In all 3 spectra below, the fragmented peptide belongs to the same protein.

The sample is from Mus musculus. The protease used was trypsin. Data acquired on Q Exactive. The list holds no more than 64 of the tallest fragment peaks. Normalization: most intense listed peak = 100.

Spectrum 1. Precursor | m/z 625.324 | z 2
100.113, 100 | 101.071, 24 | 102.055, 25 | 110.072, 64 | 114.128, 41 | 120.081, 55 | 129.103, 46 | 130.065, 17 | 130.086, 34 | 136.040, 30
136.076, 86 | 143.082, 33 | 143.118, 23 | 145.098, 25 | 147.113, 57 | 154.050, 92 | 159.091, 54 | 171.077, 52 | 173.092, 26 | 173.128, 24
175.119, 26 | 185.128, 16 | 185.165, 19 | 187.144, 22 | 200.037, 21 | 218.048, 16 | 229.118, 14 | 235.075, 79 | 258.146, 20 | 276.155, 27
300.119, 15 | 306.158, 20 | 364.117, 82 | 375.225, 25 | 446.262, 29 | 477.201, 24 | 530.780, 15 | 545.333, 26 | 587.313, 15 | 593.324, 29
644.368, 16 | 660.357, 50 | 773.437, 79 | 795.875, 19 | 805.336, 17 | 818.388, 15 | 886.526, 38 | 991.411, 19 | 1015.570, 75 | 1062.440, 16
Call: SM[Oxidation]ELIDVAVEK (confidence 99%)
Peak labels:
102.055 → immonium E
129.103 → y1-H2O
130.086 → y1-NH3
147.113 → y1
171.077 → b2-CH4SO
235.075 → b2
258.146 → y2-H2O
276.155 → y2
300.119 → b3-CH4SO
364.117 → b3
375.225 → y3
446.262 → y4
477.201 → b4
545.333 → y5
593.324 → precursor-CH4SO^2
660.357 → y6
773.437 → y7
886.526 → y8
1015.570 → y9

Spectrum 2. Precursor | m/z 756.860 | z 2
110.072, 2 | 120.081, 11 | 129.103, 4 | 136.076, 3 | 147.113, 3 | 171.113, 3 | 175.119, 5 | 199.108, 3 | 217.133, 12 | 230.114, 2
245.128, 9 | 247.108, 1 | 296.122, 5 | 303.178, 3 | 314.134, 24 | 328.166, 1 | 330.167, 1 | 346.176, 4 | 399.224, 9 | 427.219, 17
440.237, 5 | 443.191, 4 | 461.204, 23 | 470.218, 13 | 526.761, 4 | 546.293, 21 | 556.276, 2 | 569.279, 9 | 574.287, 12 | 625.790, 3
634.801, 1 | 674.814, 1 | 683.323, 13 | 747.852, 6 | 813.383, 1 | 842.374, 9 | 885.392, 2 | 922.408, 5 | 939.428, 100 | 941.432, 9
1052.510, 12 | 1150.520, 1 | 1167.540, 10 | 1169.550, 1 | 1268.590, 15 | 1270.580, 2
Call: FPTDLPGTDEHQR (confidence 99%)
Peak labels:
110.072 → immonium H
120.081 → immonium F
171.113 → int(PT-CO)
175.119 → y1
199.108 → int(PT)
217.133 → a2
245.128 → b2
296.122 → int(PTD-H2O)
303.178 → y2
314.134 → int(PTD)
328.166 → b3-H2O
330.167 → int(TDL)
346.176 → b3
427.219 → int(PTDL)
440.237 → y3
443.191 → b4-H2O
461.204 → b4
470.218 → y8^2
526.761 → y9^2
546.293 → a5
556.276 → b5-H2O
569.279 → y4
574.287 → b5
625.790 → y11-H2O^2
634.801 → y11^2
674.814 → y12-NH3^2
683.323 → y12^2
747.852 → precursor-H2O^2
842.374 → y7
922.408 → y8-NH3
939.428 → y8
1052.510 → y9
1150.520 → y10-NH3
1167.540 → y10
1268.590 → y11

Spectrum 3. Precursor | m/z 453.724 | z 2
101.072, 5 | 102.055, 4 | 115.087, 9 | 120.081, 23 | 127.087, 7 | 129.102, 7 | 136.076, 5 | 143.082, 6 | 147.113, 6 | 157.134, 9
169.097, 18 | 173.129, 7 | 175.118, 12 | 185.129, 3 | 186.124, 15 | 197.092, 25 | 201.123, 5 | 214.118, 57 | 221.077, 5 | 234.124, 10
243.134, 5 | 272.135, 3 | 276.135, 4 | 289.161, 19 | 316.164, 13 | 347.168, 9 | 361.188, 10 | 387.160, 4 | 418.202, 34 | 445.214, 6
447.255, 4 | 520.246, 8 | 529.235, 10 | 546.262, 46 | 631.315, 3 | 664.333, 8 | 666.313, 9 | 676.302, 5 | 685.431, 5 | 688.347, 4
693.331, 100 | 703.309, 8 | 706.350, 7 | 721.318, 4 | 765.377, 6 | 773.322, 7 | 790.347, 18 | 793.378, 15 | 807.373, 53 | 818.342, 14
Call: VNFQENR (confidence 99%)
Peak labels:
101.072 → immonium Q
102.055 → immonium E
120.081 → immonium F
175.118 → y1
186.124 → a2
197.092 → b2-NH3
214.118 → b2
272.135 → y2-NH3
276.135 → int(FQ)
289.161 → y2
347.168 → y5^2
361.188 → b3
418.202 → y3
445.214 → precursor-NH3^2
529.235 → y4-NH3
546.262 → y4
676.302 → y5-NH3
693.331 → y5
790.347 → y6-NH3
807.373 → y6

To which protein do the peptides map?
Potassium voltage-gated channel subfamily B member 2 (Kcnb2, A6H8H5).

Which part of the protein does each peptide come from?
SMELIDVAVEK (461-471), FPTDLPGTDEHQR (633-645), VNFQENR (713-719).

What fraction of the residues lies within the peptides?
31 of its 907 residues (3%).